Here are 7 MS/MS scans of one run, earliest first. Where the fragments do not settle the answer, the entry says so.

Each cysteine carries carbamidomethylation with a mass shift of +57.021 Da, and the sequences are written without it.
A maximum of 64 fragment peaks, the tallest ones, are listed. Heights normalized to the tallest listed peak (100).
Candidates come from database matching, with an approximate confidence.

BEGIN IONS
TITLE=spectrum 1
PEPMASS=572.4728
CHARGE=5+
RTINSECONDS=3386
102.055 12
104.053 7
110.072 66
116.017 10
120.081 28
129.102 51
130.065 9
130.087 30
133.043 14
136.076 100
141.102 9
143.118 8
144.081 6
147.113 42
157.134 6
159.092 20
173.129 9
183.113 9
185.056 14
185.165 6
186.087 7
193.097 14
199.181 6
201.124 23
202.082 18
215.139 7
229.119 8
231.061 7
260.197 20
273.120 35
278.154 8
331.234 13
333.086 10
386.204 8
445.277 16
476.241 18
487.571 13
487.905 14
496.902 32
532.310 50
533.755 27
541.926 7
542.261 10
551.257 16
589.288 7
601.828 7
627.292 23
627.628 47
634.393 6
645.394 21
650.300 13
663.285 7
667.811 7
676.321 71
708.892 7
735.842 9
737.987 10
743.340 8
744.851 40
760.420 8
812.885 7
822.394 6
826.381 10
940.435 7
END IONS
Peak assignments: a1 (102.055), immonium H (110.072), y1-H2O (129.102), y1-NH3 (130.087), immonium C(cam) (133.043), immonium Y (136.076), y1 (147.113), int SI-CO (173.129), int SI-H2O (183.113), int NA (186.087), int SI (201.124), int SN (202.082), int DL (229.119), int DD (231.061), y2 (260.197), int SNA (273.120), y3 (331.234), int DCG (333.086), int LSNA (386.204), y4 (445.277), b8 2+ (476.241), b13 3+ (496.902), y5 (532.310), b9 2+ (533.755), b14 3+ (551.257), b16 3+ (627.292), b16 3+ isotope (627.628), y6 (645.394), b12-NH3 2+ (667.811), b12 2+ (676.321), b13-H2O 2+ (735.842), b19 3+ (737.987), b13 2+ (744.851), y7 (760.420), b14 2+ (826.381), b16 2+ (940.435)
Candidate: ESIRRGHDDLGDHYLDCGDLSNALK isolated at M+2 0.99
Modified residues: only the fixed ones; Calculated mass: 2855.3257 Da; Explained intensity: 77%; Protein match: COP9 signalosome complex subunit 1 (Gps1, Q99LD4); Position in protein: 139-163

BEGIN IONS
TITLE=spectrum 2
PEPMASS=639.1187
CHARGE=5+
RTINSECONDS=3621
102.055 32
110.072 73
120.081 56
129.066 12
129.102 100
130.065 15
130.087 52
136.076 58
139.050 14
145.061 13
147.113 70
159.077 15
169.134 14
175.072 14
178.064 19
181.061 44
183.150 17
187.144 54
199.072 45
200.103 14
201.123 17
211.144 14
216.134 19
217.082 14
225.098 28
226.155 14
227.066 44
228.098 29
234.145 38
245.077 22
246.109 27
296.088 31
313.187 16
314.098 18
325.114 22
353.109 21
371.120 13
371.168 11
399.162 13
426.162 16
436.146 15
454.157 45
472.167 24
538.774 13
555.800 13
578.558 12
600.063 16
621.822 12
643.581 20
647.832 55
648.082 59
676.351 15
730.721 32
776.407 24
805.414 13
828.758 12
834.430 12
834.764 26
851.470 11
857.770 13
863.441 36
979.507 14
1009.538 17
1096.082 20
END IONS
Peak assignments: a1 (102.055), immonium H (110.072), immonium F (120.081), y1-H2O (129.102), y1-NH3 (130.087), y1 (147.113), y2-H2O (216.134), a2 (217.082), b2-H2O (227.066), int SGT-H2O (228.098), y2 (234.145), b2 (245.077), int SGT (246.109), b3-H2O (314.098), b4-H2O (371.120), int SSSH (399.162), b5-H2O (472.167), y11 2+ (555.800), y21 3+ (730.721), y22 3+ (776.407), y23 3+ (805.414), y24 3+ (834.430), y24 3+ isotope (834.764), y8 (851.470), y25 3+ (863.441), y10 (1009.538)
Candidate: EDSGTISSSHSTLSRSFLSTTSAGRFGSLSK isolated at M+1 0.90
Modified residues: none; Calculated mass: 3189.5538 Da; Explained intensity: 49%; Protein match: Ankyrin repeat and SAM domain-containing protein 4B (Anks4b, Q8K3X6); Position in protein: 168-198

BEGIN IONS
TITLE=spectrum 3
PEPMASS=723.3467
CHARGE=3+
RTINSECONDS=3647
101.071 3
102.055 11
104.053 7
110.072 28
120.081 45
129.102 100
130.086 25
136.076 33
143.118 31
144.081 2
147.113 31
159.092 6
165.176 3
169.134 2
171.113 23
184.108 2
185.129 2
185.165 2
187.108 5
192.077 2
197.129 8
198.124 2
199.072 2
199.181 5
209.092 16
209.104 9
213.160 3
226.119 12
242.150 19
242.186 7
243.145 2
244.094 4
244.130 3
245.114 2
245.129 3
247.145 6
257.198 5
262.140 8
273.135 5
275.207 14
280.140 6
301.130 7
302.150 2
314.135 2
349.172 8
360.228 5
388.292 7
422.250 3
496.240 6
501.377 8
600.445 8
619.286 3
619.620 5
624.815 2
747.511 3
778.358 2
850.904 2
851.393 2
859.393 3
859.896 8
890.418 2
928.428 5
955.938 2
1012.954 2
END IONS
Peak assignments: immonium Q (101.071), immonium H (110.072), immonium F (120.081), y1-H2O (129.102), y1-NH3 (130.086), immonium Y (136.076), a2 (143.118), y1 (147.113), b2 (171.113), int LA (185.129), int QP-CO (198.124), int AH (209.104), int QP (226.119), b3 (242.150), y2-H2O (244.130), y2-NH3 (245.114), int FP (245.129), y2 (262.140), int HY-CO (273.135), int AAH (280.140), int HY (301.130), y3 (349.172), y4 (496.240), y13 2+ (859.393), y13 2+ isotope (859.896)
Candidate: GLAAHYCFPRQPCIFSDK isolated at M+1 0.85 / something else 0.15
Modified residues: only the fixed ones; Calculated mass: 2166.0139 Da; Explained intensity: 70%; Protein match: AP-3 complex subunit beta-1 (Ap3b1, Q9Z1T1); Position in protein: 892-909

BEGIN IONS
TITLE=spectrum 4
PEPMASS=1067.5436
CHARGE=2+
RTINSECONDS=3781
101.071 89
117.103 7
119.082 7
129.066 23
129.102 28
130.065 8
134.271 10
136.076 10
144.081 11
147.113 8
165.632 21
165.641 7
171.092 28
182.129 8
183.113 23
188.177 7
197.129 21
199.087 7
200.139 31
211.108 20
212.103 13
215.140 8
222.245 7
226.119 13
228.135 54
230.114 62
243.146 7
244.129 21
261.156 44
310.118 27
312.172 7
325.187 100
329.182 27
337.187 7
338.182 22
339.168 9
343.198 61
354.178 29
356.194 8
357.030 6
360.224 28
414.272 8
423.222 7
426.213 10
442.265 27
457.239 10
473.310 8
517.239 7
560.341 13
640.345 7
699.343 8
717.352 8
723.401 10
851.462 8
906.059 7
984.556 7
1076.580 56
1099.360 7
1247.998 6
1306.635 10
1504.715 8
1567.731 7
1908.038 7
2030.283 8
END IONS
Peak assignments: immonium Q (101.071), y1-H2O (129.102), immonium Y (136.076), y1 (147.113), b2-H2O (243.146), y2-NH3 (244.129), b2 (261.156), b3 (360.224), b4 (473.310), b5 (560.341)
Candidate: FLVLSFCLAQYSKWENK isolated at M+1 0.45 / something else 0.55

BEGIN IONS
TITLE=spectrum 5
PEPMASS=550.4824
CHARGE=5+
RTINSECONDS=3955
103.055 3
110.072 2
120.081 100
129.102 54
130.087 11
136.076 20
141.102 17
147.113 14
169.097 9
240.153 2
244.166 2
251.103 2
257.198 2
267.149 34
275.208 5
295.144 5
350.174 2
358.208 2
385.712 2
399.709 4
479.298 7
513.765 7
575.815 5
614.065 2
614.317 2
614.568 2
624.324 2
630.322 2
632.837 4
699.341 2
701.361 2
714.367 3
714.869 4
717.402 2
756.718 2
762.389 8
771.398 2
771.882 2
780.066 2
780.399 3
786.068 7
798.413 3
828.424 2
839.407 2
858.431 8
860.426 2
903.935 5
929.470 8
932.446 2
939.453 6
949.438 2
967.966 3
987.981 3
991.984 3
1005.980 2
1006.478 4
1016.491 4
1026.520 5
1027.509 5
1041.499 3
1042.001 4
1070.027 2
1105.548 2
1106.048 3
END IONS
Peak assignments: immonium H (110.072), b2 2+ (129.102), y1-NH3 (130.087), y1 (147.113), y4 2+ (244.166), b2 (257.198), y11-NH3 2+ (624.324), y11 2+ (632.837), b8 (939.453)
Candidate: KKTHEDAEAICSLCTSLSTQQIVK isolated at M+1 0.45 / something else 0.55

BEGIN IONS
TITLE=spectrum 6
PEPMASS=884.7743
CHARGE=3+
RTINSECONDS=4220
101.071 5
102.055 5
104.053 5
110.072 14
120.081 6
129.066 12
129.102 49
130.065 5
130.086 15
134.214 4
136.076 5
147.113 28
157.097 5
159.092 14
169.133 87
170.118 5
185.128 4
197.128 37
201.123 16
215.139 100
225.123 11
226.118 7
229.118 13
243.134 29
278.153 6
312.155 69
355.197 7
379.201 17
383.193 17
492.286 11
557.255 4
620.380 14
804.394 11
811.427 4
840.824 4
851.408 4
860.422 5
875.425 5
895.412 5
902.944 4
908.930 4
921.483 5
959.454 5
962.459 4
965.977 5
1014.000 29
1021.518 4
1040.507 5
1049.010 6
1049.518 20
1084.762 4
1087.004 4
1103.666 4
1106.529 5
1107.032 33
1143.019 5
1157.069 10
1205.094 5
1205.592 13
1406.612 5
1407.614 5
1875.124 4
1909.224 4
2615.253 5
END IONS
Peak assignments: a1 (102.055), immonium M (104.053), immonium H (110.072), y1-H2O (129.102), y1-NH3 (130.086), y1 (147.113), immonium W (159.092), int PV-CO (169.133), int PV (197.128), a2 (215.139), b2-H2O (225.123), b2 (243.134), y2 (278.153), int PVD (312.155), y3 (379.201), int PVDA (383.193), y4 (492.286), y5 (620.380), y7 (921.483), y16 2+ (1014.000), y17-H2O 2+ (1040.507), y17 2+ (1049.518), y18 2+ (1107.032), y20 2+ (1205.094), y20 2+ isotope (1205.592)
Candidate: EIPVDAPWQ[Deamidated]ARHAEEWDKITMK isolated at M+1 0.85 / something else 0.15
Modified residues: deamidation on Q9; Calculated mass: 2650.2850 Da; Explained intensity: 74%; Protein match: Amine oxidase [flavin-containing] A (Maoa, Q64133); Position in protein: 137-158

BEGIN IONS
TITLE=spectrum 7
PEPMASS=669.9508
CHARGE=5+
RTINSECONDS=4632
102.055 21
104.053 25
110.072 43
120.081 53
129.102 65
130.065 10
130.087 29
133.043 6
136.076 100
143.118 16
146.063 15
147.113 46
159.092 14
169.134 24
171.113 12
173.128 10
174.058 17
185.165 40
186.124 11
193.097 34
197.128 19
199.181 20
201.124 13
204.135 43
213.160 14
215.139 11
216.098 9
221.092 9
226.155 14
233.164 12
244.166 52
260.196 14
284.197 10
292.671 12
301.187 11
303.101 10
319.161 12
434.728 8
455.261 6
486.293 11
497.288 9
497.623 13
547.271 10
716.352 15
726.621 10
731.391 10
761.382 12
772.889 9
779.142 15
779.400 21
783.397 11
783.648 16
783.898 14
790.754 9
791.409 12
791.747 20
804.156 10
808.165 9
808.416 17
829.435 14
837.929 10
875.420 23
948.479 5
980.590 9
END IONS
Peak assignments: immonium E (102.055), immonium M (104.053), immonium H (110.072), y1-H2O (129.102), y1-NH3 (130.087), immonium C(cam) (133.043), immonium Y (136.076), y1 (147.113), a2 (185.165), y2-H2O (186.124), y2 (204.135), b2 (213.160), int ALV (284.197), y3 (319.161), y8 2+ (434.728), y5 (547.271), y7 (731.391), b6 (761.382), y15-NH3 2+ (772.889), b7 (875.420)
Candidate: VIRCMTNTPVVVREGATVYATGTHALVEDGK isolated at M+1 0.90
Modified residues: only the fixed ones; Calculated mass: 3343.7017 Da; Explained intensity: 45%; Protein match: Pyrroline-5-carboxylate reductase 2 (Pycr2, Q922Q4); Position in protein: 117-147

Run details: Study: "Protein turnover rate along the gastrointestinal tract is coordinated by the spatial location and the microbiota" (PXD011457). The specimen is from Mus musculus. Conditions of this sample: fraction: SAX fraction pH 3. Proteolytic enzyme: trypsin. Note that fragmentation was by HCD.